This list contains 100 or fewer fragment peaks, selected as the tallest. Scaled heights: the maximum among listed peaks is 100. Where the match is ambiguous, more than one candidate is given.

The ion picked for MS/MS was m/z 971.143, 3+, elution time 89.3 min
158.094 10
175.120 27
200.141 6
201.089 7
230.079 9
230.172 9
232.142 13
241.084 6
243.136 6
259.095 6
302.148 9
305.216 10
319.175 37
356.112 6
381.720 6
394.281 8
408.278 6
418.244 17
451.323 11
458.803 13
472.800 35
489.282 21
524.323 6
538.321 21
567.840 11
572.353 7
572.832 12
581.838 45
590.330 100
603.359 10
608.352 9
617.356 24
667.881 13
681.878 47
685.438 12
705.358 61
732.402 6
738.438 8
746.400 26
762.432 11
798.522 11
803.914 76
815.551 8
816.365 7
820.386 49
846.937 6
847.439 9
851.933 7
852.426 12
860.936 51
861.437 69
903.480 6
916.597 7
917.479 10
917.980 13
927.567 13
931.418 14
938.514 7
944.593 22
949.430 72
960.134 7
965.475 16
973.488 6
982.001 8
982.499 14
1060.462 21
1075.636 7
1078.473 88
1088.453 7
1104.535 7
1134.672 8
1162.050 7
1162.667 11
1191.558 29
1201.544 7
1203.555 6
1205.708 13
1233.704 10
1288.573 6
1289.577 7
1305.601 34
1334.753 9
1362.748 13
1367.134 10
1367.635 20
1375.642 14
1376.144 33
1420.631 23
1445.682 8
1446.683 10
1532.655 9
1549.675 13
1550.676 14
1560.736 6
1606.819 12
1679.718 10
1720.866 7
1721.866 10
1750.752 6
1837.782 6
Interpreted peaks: y1 = 175.120 | y2 = 232.142 | y3 = 319.175 | y4 = 418.244 | y5 = 489.282 | y6 = 590.330 | y7 = 705.358 | y8 = 820.386 | y9 = 949.430 | y10 = 1078.473 | y11 = 1191.558 | y12 = 1305.601 | y13 = 1420.631 | y14 = 1549.675 | b4 = 815.551 | b4^2+ = 408.278 | b5 = 944.593 | b5^2+ = 472.800 | b6 = 1075.636 | b6^2+ = 538.321 | b7 = 1162.667 | b7^2+ = 581.838 | b8 = 1233.704 | b8^2+ = 617.356 | b9 = 1362.748 | b9^2+ = 681.878 | b10^2+ = 746.400 | b11 = 1606.819 | b11^2+ = 803.914 | b12 = 1720.866 | b12^2+ = 860.936 | b13^2+ = 917.479 | b14^2+ = 982.001 | y1-NH3 = 158.094 | y3-NH3 = 302.148 | y9-H2O = 931.418 | y10-H2O = 1060.462 | y12-NH3 = 1288.573 | y14-NH3 = 1532.655 | b2-NH3 = 572.353 | b3-NH3 = 685.438 | b4-NH3 = 798.522 | b5-NH3 = 927.567 | b7-H2O^2+ = 572.832 | b8-H2O^2+ = 608.352 | b12-H2O^2+ = 851.933 | b12-NH3^2+ = 852.426 | b14-NH3^2+ = 973.488 | b18-NH3^2+ = 1203.555 | a5 = 916.597 | a7 = 1134.672 | a8 = 1205.708 | a9 = 1334.753 | p-NH3^3+ = 965.475 | internal AE = 201.089 | internal DN = 230.079 | internal EE-H2O = 241.084 | internal LE = 243.136 | internal EE = 259.095 | tag ion = 305.216 | b12^2+ 13C = 861.437 | b13^2+ 13C = 917.980 | b14^2+ 13C = 982.499 | y12-NH3 13C = 1289.577 | y14 13C = 1550.676 | b12 13C = 1721.866
Top hit: (+304.21)-RQILEMSAEEDNLEEDDTAVSGR
Posterior probability: 0.99
Other candidates: -
Modifications: a TMTpro tag on the N-terminus
Formula: C112[13C]7H196N32[15N]2O48S
Monoisotopic mass: 2910.3837 Da
Bond coverage: 19 of 22
Observed mass: 2910.407 Da

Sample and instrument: Origin (species): Mus musculus. Sample conditions: run type: fraction series; material: cerebellum; fraction: 42. The sample was digested using trypsin. Fragment spectra were generated by HCD and measured on Orbitrap Exploris 480.